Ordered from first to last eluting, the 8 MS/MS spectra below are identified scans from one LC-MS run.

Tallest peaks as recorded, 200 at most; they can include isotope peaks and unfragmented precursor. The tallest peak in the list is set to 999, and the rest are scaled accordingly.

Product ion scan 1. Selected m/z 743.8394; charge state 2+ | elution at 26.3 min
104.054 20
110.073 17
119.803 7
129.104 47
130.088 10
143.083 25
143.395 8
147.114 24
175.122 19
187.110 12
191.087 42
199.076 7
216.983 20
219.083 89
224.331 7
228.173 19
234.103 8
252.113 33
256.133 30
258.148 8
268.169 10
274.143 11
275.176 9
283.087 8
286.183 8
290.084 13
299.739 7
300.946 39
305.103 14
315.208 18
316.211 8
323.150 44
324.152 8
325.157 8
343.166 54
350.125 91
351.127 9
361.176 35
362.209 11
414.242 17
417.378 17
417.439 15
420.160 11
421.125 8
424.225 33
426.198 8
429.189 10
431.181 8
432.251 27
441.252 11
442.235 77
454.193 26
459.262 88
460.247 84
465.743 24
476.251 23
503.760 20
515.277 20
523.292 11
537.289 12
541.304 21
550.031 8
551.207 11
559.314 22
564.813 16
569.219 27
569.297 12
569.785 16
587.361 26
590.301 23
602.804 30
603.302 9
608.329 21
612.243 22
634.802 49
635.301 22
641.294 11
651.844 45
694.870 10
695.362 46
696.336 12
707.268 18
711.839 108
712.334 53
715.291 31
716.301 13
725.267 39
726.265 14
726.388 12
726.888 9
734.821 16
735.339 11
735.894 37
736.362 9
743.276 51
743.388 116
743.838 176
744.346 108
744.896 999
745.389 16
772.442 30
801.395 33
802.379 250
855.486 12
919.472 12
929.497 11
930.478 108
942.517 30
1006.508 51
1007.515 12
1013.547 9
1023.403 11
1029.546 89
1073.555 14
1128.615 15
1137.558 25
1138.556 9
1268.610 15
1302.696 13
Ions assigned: 147.114 y(1); 275.176 y(2); 362.209 y(3); 459.262 y(4); 587.361 y(5); 772.442 y(7); 919.472 y(8); 460.247 y(8)++; 1006.508 y(9); 503.760 y(9)++; 1137.558 y(10); 634.802 y(11)++; 219.083 b(2); 350.125 b(3); 129.104 y(1)-H2O; 130.088 y(1)-NH3; 258.148 y(2)-NH3; 441.252 y(4)-H2O; 442.235 y(4)-NH3; 855.486 y(8)-CH4SO; 942.517 y(9)-CH4SO; 1073.555 y(10)-CH4SO; 602.804 y(11)-CH4SO++; 191.087 a(2); 711.839 precursor-CH4SO++; 743.838 precursor++; 420.160 int(SM(ox)GQ); 104.054 Imm-M; 351.127 b(3) iso1; 603.302 y(11)-CH4SO++ iso1; 635.301 y(11)++ iso1; 744.346 precursor++ iso1; 1007.515 y(9) iso1; 1138.556 y(10) iso1
Ranking: {"SMMMSM(ox)GQKPSQK": "very high"}
Theoretical neutral mass: 1485.6448 Da
Share of listed intensity explained: 31%
Probable second peptide in the scan: VSSSVVKPNNEATR [z=2] - 175.122 y(1); 187.110 b(2); 274.143 b(3); 361.176 b(4); 476.251 y(4); 559.314 b(6); 590.301 y(5); 801.395 y(7); 929.497 y(8)

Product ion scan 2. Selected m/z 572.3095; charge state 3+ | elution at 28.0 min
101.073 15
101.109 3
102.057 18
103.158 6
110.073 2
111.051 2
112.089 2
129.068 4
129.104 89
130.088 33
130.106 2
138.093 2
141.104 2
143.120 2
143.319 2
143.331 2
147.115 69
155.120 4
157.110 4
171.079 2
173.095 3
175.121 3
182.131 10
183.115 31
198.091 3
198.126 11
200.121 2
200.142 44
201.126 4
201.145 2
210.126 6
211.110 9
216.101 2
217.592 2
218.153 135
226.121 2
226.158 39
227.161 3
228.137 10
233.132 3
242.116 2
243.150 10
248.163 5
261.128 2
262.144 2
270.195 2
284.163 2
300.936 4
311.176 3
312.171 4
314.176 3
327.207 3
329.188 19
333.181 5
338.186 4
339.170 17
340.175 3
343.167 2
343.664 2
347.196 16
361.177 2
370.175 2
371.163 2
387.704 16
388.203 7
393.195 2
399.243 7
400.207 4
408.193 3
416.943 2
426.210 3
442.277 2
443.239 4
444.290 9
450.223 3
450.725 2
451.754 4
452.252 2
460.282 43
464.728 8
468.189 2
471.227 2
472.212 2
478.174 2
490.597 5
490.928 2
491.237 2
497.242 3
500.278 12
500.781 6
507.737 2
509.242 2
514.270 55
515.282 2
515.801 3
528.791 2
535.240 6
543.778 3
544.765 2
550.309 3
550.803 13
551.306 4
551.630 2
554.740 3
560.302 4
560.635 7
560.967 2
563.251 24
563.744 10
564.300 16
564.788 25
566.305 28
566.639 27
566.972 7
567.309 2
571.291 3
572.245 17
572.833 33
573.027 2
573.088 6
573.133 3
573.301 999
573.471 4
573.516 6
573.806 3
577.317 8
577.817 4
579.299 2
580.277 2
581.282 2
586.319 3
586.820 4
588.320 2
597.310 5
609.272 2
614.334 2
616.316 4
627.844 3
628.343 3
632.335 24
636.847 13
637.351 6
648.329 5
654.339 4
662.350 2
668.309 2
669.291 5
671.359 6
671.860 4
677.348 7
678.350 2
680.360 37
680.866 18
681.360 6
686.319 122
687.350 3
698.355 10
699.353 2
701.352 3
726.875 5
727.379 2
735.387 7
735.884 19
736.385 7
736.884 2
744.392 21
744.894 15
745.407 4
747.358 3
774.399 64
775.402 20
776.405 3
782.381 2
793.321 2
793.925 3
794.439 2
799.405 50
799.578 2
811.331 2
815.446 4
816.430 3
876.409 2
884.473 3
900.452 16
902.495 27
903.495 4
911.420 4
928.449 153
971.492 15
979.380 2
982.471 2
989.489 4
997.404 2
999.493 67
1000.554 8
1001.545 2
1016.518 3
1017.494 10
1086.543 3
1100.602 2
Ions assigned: 175.121 y(1); 443.239 y(4); 514.270 y(5); 677.348 y(6); 339.170 y(6)++; 774.399 y(7); 387.704 y(7)++; 902.495 y(8); 451.754 y(8)++; 500.278 y(9)++; 1100.602 y(10); 550.803 y(10)++; 586.319 y(11)++; 636.847 y(12)++; 680.360 y(13)++; 744.392 y(14)++; 793.925 y(15)++; 228.137 b(2); 157.110 y(1)-H2O; 312.171 y(3)-NH3; 577.317 y(11)-H2O++; 627.844 y(12)-H2O++; 671.359 y(13)-H2O++; 735.387 y(14)-H2O++; 735.884 y(14)-NH3++; 210.126 b(2)-H2O; 211.110 b(2)-NH3; 338.186 b(3)-H2O; 426.210 b(4)-NH3; 597.310 b(6)-H2O; 698.355 b(7)-H2O; 101.073 a(1); 200.142 a(2); 566.305 precursor-H2O+++; 327.207 int(TPK); 361.177 int(STAT); 101.109 Imm-K; 112.089 Imm-R-NH3; 201.145 a(2) iso1; 388.203 y(7)++ iso1; 452.252 y(8)++ iso1; 500.781 y(9)++ iso1; 551.306 y(10)++ iso1; 566.639 precursor-H2O+++ iso1; 566.972 precursor-H2O+++ iso2; 567.309 precursor-H2O+++ iso3; 577.817 y(11)-H2O++ iso1; 586.820 y(11)++ iso1; 628.343 y(12)-H2O++ iso1; 637.351 y(12)++ iso1; 671.860 y(13)-H2O++ iso1; 678.350 y(6) iso1; 680.866 y(13)++ iso1; 699.353 b(7)-H2O iso1; 736.385 y(14)-NH3++ iso1; 736.884 y(14)-NH3++ iso2; 744.894 y(14)++ iso1; 775.402 y(7) iso1; 776.405 y(7) iso2; 903.495 y(8) iso1
Ranking: {"QVQSTATPKPYANPGR": "very high"}
Theoretical neutral mass: 1713.8798 Da
Share of listed intensity explained: 21%
Probable second peptide in the scan: RIEDGDIEAK [z=2] - 147.115 y(1); 218.153 y(2); 270.195 b(2); 347.196 y(3); 460.282 y(4); 571.291 b(5); 632.335 y(6); 686.319 b(6); 747.358 y(7); 799.405 b(7); 876.409 y(8); 928.449 b(8); 989.489 y(9)

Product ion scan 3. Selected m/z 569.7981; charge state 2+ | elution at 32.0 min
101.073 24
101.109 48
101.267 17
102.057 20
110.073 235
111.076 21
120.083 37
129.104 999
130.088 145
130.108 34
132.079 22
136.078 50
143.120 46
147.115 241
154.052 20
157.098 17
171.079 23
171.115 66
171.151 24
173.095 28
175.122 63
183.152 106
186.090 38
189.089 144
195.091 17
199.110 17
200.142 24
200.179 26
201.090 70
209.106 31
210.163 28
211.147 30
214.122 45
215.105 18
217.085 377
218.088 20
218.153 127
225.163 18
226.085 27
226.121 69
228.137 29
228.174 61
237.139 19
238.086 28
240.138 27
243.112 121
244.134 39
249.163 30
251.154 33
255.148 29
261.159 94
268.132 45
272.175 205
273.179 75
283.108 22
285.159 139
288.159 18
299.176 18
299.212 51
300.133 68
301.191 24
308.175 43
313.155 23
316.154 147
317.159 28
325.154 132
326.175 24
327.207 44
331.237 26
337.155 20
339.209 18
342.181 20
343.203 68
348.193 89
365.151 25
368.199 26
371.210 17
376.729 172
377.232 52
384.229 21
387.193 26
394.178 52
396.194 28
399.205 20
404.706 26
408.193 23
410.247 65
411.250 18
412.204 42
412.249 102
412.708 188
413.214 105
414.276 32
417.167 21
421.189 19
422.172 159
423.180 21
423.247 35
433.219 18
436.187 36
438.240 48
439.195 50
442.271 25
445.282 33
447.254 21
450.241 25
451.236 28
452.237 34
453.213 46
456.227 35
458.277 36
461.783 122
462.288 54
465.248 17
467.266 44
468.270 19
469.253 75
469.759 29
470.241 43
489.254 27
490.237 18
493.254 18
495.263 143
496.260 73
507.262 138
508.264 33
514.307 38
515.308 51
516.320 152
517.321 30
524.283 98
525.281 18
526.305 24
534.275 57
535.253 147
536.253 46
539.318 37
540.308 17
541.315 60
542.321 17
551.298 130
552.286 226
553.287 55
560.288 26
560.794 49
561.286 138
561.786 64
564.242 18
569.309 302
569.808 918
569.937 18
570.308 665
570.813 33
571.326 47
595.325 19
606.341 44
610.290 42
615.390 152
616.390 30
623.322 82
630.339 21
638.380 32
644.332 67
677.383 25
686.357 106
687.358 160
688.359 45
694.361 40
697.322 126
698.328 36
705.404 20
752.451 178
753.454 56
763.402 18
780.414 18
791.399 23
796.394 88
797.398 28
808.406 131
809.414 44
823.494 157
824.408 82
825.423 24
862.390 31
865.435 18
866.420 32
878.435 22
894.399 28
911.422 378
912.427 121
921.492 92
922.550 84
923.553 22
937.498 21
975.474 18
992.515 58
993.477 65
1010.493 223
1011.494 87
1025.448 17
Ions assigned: 147.115 y(1); 261.159 y(2); 348.193 y(3); 495.263 y(4); 610.290 y(5); 697.322 y(6); 796.394 y(7); 911.422 y(8); 1010.493 y(9); 228.174 b(2); 343.203 b(3); 442.271 b(4); 644.332 b(6); 791.399 b(7); 878.435 b(8); 129.104 y(1)-H2O; 130.088 y(1)-NH3; 244.134 y(2)-NH3; 894.399 y(8)-NH3; 210.163 b(2)-H2O; 211.147 b(2)-NH3; 326.175 b(3)-NH3; 101.109 a(1); 200.179 a(2); 414.276 a(4); 560.794 precursor-H2O++; 561.286 precursor-NH3++; 417.167 int(DVSD); 120.083 Imm-F; 130.108 y(1)-H2O iso1; 561.786 precursor-NH3++ iso1; 698.328 y(6) iso1; 797.398 y(7) iso1; 912.427 y(8) iso1; 1011.494 y(9) iso1
Ranking: {"KVDVSDFSNK": "very high"}
Theoretical neutral mass: 1137.5666 Da
Share of listed intensity explained: 25%
Probable second peptide in the scan: SEVAHVANLAK [z=2] - 217.085 b(2); 218.153 y(2); 316.154 b(3); 331.237 y(3); 387.193 b(4); 445.282 y(4); 516.320 y(5); 615.390 y(6); 623.322 b(6); 694.361 b(7); 752.451 y(7); 808.406 b(8); 823.494 y(8); 921.492 b(9)

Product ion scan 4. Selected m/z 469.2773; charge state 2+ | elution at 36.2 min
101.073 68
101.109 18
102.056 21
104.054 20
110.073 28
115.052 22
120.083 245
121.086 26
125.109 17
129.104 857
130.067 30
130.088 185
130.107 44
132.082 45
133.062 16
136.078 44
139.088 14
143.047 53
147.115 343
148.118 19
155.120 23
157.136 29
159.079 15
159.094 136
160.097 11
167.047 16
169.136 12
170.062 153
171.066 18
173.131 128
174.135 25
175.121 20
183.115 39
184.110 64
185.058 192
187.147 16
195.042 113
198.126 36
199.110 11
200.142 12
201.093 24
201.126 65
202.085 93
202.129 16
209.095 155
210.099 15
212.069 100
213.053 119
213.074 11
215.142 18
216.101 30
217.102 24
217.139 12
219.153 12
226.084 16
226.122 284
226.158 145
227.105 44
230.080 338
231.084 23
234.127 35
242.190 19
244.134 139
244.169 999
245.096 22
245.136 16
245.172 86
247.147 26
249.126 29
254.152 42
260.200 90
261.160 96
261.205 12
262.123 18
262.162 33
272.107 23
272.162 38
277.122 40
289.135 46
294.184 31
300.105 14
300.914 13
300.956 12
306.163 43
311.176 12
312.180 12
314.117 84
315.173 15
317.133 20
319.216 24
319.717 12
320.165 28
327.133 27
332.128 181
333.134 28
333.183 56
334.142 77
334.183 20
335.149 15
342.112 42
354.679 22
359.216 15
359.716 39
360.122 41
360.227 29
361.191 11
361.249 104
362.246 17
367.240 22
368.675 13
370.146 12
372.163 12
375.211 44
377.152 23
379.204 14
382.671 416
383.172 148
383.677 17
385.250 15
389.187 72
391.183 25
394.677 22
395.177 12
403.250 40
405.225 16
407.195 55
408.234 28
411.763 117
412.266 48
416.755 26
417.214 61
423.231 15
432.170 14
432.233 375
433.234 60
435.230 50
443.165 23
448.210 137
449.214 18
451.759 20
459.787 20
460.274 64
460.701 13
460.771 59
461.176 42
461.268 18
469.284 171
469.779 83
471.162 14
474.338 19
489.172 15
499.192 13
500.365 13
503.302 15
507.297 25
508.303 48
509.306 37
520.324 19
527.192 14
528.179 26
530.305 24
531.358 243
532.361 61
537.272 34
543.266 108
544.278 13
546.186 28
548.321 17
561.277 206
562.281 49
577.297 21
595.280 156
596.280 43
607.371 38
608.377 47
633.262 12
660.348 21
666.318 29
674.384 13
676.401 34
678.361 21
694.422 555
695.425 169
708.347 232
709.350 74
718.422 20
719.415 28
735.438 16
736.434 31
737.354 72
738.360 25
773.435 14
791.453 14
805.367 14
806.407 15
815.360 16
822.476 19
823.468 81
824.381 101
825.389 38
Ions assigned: 147.115 y(1); 260.200 y(2); 361.249 y(3); 474.338 y(4); 531.358 y(5); 694.422 y(6); 411.763 y(7)++; 244.134 b(2); 407.195 b(3); 678.361 b(6); 129.104 y(1)-H2O; 130.088 y(1)-NH3; 242.190 y(2)-H2O; 403.250 y(7)-NH3++; 226.122 b(2)-H2O; 227.105 b(2)-NH3; 389.187 b(3)-H2O; 660.348 b(6)-H2O; 773.435 b(7)-H2O; 379.204 a(3); 460.274 precursor-H2O++; 254.152 int(GIT-H2O); 272.162 int(GIT); 334.183 int(YGI); 385.250 int(GITL); 435.230 int(YGIT); 101.109 Imm-K; 136.078 Imm-Y; 130.107 y(1)-H2O iso1; 148.118 y(1) iso1; 245.136 b(2) iso1; 261.205 y(2) iso1; 412.266 y(7)++ iso1; 532.361 y(5) iso1; 695.425 y(6) iso1
Ranking: {"DKYGITLK": "very high"}
Theoretical neutral mass: 936.5280 Da
Share of listed intensity explained: 30%

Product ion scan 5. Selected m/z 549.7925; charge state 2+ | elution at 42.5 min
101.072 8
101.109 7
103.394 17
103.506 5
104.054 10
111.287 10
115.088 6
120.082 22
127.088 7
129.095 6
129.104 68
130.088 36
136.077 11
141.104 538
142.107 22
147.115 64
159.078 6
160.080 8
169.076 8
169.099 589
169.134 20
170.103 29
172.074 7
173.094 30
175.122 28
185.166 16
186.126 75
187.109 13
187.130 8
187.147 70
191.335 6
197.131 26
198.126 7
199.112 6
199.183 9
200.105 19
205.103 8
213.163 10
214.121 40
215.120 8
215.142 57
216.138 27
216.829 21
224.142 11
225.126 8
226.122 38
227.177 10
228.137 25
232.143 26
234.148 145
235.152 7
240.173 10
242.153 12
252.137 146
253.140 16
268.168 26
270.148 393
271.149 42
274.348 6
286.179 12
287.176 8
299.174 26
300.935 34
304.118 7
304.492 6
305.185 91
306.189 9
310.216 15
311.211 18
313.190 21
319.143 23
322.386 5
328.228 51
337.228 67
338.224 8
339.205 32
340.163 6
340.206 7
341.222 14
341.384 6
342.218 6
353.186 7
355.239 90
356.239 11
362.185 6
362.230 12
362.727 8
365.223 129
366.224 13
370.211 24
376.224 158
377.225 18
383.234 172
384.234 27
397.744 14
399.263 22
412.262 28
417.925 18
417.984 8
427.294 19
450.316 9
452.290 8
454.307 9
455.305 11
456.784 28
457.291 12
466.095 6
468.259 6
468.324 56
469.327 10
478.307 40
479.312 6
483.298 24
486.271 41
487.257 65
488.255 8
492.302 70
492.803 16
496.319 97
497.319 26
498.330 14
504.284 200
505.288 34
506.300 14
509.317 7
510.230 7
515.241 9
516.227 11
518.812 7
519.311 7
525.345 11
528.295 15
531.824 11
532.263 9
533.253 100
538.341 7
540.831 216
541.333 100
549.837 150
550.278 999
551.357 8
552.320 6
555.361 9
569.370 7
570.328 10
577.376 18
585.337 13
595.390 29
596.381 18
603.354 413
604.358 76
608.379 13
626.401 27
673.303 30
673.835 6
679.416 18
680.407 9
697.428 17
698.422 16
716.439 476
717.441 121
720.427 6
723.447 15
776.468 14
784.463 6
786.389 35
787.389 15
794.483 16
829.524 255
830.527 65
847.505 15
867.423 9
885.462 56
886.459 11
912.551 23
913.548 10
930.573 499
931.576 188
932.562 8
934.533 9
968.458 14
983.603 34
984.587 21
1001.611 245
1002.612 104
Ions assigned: 175.122 y(1); 232.143 y(2); 673.303 y(5); 786.389 y(6); 885.462 y(7); 214.121 b(2); 313.190 b(3); 215.120 y(2)-NH3; 186.126 a(2); 136.077 Imm-Y; 187.130 a(2) iso1; 787.389 y(6) iso1; 886.459 y(7) iso1
Ranking: {"NVVLYYDGR": "high"}
Theoretical neutral mass: 1097.5506 Da
Share of listed intensity explained: 4%

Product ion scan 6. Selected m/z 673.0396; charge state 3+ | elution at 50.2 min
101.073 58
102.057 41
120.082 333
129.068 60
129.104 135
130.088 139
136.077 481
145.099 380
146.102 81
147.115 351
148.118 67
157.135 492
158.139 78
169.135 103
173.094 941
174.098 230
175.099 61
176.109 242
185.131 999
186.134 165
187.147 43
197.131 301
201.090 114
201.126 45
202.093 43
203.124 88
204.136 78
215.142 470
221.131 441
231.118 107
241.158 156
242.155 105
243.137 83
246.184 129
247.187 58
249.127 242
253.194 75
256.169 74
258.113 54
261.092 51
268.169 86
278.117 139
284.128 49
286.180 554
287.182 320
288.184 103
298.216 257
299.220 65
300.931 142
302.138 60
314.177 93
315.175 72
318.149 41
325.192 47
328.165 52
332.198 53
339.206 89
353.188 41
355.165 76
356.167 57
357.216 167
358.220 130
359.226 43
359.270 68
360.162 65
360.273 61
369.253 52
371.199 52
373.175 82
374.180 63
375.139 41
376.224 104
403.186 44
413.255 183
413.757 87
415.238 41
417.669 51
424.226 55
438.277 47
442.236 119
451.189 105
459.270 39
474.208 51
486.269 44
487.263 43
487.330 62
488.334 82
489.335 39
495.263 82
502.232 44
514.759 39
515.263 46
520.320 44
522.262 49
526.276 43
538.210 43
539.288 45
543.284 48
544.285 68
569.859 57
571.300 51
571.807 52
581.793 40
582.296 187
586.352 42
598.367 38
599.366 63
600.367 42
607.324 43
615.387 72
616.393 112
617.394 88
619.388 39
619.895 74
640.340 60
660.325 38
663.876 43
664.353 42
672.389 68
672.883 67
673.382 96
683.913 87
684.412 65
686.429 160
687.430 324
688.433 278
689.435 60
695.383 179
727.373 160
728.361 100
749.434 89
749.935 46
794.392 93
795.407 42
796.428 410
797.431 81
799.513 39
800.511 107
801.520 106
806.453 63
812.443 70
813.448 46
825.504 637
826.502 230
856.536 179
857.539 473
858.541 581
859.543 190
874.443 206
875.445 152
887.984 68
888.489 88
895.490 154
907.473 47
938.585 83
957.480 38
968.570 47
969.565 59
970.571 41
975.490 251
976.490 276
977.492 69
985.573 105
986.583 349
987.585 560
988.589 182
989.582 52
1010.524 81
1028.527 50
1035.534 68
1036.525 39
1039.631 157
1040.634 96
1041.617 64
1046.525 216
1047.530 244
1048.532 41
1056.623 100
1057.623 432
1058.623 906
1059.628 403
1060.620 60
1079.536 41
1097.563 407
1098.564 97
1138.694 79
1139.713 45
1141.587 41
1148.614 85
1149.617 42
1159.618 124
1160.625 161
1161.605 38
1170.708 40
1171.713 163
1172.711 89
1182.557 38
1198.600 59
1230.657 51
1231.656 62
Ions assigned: 147.115 y(1); 825.504 y(7); 413.255 y(7)++; 938.585 y(8); 1039.631 y(9); 520.320 y(9)++; 1138.694 y(10); 569.859 y(10)++; 619.388 y(11)++; 683.913 y(12)++; 749.434 y(13)++; 806.453 y(14)++; 887.984 y(15)++; 243.137 b(2); 1079.536 b(9); 129.104 y(1)-H2O; 130.088 y(1)-NH3; 502.232 b(4)-H2O; 102.057 a(1); 215.142 a(2); 136.077 Imm-Y; 148.118 y(1) iso1; 413.757 y(7)++ iso1; 684.412 y(12)++ iso1; 749.935 y(13)++ iso1; 826.502 y(7) iso1; 888.489 y(15)++ iso1; 1040.634 y(9) iso1
Ranking: {"EIYNMEVVTIPTNRPIK": "very high"}
Theoretical neutral mass: 2016.0714 Da
Share of listed intensity explained: 15%
Probable second peptide in the scan: IALATFSTYTQK [z=2] - 185.131 b(2); 298.216 b(3); 369.253 b(4); 376.224 y(3); 539.288 y(4); 640.340 y(5); 727.373 y(6); 874.443 y(7); 975.490 y(8); 1046.525 y(9); 1159.618 y(10)

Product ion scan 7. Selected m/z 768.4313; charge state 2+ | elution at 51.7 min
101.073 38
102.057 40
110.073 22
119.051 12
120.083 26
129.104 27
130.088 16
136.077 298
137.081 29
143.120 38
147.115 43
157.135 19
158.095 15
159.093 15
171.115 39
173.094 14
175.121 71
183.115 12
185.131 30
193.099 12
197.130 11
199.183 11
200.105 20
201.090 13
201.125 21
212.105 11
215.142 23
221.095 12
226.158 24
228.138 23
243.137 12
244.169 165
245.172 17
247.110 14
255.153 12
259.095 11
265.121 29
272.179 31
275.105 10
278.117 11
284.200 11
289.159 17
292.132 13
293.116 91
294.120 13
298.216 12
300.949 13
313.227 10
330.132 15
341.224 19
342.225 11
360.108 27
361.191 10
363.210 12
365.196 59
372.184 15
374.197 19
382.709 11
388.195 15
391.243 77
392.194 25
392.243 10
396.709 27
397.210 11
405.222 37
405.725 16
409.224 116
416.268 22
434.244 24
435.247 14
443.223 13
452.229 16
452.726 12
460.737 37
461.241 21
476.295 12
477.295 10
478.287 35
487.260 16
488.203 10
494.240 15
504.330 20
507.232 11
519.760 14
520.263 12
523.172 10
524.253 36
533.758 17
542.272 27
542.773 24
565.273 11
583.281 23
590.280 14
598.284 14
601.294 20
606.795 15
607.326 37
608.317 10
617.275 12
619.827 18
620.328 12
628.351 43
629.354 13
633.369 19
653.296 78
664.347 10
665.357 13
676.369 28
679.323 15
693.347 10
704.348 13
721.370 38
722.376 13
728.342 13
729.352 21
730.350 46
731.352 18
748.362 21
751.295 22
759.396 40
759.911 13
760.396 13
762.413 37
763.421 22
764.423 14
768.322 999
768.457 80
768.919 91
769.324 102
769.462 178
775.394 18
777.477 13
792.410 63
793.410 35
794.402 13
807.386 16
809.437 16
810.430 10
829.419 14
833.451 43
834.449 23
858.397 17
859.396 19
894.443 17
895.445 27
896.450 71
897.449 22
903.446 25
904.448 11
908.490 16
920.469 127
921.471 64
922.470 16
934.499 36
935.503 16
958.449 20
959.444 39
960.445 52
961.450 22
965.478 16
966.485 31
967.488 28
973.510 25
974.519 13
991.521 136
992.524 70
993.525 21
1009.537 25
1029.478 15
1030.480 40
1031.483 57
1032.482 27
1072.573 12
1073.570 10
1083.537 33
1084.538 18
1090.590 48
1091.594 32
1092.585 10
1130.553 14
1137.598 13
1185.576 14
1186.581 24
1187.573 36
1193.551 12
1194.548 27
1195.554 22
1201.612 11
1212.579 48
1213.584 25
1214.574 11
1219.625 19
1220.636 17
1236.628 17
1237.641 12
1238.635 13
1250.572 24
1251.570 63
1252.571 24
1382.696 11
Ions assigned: 175.121 y(1); 416.268 y(3); 628.351 y(5); 759.396 y(6); 896.450 y(7); 1009.537 y(8); 1137.598 y(9); 1238.635 y(10); 619.827 y(10)++; 676.369 y(11)++; 185.131 b(2); 298.216 b(3); 777.477 b(7); 158.095 y(1)-NH3; 991.521 y(8)-H2O; 157.135 a(2); 759.911 precursor-NH3++; 101.073 Imm-Q; 110.073 Imm-H; 620.328 y(10)++ iso1; 629.354 y(5) iso1; 760.396 y(6) iso1; 897.449 y(7) iso1; 992.524 y(8)-H2O iso1; 993.525 y(8)-H2O iso2
Ranking: {"AILTQLHMPDLQR": "high"}
Theoretical neutral mass: 1534.8290 Da
Share of listed intensity explained: 12%
Probable second peptide in the scan: GLIGYATEFM(ox)SATR [z=2] - 171.115 b(2); 284.200 b(3); 341.224 b(4); 434.244 y(4); 1029.478 y(9)

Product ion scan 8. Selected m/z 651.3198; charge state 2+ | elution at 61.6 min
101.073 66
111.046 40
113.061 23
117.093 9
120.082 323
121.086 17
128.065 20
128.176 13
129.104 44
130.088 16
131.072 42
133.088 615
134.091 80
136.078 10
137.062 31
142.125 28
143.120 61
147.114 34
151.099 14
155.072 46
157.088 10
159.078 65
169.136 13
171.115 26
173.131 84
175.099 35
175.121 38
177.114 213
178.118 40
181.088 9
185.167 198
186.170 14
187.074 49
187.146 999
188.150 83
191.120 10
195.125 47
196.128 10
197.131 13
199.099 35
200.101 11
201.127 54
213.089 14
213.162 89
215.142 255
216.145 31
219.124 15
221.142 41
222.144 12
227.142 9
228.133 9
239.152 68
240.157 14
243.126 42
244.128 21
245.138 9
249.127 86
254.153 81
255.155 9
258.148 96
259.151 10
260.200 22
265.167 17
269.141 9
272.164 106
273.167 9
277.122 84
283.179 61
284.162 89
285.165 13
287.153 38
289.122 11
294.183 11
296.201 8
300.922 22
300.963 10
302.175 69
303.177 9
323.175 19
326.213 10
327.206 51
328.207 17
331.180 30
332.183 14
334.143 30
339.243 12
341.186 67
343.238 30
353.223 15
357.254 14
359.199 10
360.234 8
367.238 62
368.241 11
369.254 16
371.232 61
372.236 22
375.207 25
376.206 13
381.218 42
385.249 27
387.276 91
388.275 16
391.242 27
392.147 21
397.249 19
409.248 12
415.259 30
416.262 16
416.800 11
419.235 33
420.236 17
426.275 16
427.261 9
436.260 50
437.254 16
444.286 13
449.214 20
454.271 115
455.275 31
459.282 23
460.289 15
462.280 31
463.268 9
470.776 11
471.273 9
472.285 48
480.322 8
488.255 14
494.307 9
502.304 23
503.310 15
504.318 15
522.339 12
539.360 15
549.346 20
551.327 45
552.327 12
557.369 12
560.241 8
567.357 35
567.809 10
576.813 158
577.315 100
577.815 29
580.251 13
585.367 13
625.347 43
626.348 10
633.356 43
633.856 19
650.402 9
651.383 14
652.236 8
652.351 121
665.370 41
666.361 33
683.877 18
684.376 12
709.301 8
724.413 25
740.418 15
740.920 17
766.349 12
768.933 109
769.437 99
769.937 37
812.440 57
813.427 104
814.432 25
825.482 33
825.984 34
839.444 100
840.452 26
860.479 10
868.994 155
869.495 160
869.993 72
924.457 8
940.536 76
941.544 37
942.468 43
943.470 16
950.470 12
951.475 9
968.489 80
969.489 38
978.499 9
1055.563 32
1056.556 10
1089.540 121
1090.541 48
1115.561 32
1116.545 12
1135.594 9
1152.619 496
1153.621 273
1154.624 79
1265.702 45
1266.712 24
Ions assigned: 147.114 y(1); 260.200 y(2); 391.242 y(3); 462.280 y(4); 625.347 y(5); 724.413 y(6); 839.444 y(7); 968.489 y(8); 1115.561 y(9); 187.074 b(2); 334.143 b(3); 129.104 y(1)-H2O; 130.088 y(1)-NH3; 950.470 y(8)-H2O; 159.078 a(2); 120.082 Imm-F; 136.078 Imm-Y; 121.086 Imm-F iso1; 626.348 y(5) iso1; 840.452 y(7) iso1; 951.475 y(8)-H2O iso1; 969.489 y(8) iso1
Ranking: {"DAFEDVYAMLK": "high"}
Theoretical neutral mass: 1300.6009 Da
Share of listed intensity explained: 10%
Probable second peptide in the scan: TLSLGLTIPDKFYDLVR [z=3] - 175.121 y(1); 215.142 b(2); 302.175 b(3); 387.276 y(3); 415.259 b(4); 472.285 b(5); 502.304 y(4); 585.367 b(6); 665.370 y(5); 812.440 y(6); 940.536 y(7); 1055.563 y(8); 1152.619 y(9); 1265.702 y(10)

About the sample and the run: Conditions of this sample: material: bacterial cells; medium: meat simulation medium; time: exponential growth phase. Digestion protease: trypsin. Fragmentation: HCD; instrument: Q Exactive HF-X.